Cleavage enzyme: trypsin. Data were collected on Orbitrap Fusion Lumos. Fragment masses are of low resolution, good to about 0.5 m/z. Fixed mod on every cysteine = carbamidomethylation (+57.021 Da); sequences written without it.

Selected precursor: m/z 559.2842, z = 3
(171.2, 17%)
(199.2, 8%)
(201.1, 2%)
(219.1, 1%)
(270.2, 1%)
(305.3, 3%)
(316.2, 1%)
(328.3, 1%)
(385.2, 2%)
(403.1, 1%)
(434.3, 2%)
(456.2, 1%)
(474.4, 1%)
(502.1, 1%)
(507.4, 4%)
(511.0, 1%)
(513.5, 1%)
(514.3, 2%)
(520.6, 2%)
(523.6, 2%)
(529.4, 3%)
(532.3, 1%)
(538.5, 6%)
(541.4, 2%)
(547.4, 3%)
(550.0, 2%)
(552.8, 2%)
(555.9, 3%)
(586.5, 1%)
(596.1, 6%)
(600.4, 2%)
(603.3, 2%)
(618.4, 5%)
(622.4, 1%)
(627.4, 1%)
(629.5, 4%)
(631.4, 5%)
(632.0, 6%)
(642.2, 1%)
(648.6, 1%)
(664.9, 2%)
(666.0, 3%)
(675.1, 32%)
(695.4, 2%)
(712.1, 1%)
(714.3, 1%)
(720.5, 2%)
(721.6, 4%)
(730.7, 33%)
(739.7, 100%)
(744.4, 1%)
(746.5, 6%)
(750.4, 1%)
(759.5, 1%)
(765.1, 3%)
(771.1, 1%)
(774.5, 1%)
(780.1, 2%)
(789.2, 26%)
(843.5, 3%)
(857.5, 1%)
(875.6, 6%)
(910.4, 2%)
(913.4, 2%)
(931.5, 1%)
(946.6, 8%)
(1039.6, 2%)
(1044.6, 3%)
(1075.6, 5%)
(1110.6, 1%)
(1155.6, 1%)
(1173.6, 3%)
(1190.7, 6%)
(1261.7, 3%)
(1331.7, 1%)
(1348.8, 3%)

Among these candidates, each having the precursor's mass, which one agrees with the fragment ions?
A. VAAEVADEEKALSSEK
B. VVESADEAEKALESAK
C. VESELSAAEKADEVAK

It is B, VVESADEAEKALESAK. The b and y ions that match come to 6 for A, 22 for B and 5 for C.

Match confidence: very high
Annotated peaks:
m/z 171.2: a2
m/z 199.2: b2
m/z 305.3: y3
m/z 538.5: y10++
m/z 547.4: y5
m/z 596.1: y11++
m/z 618.4: y6
m/z 631.4: y12++
m/z 666.0: y13-H2O++
m/z 675.1: y13++
m/z 739.7: y14++
m/z 746.5: y7
m/z 789.2: y15++
m/z 875.6: y8
m/z 946.6: y9
m/z 1075.6: y10
m/z 1173.6: y11-NH3
m/z 1190.7: y11
m/z 1261.7: y12
m/z 1348.8: y13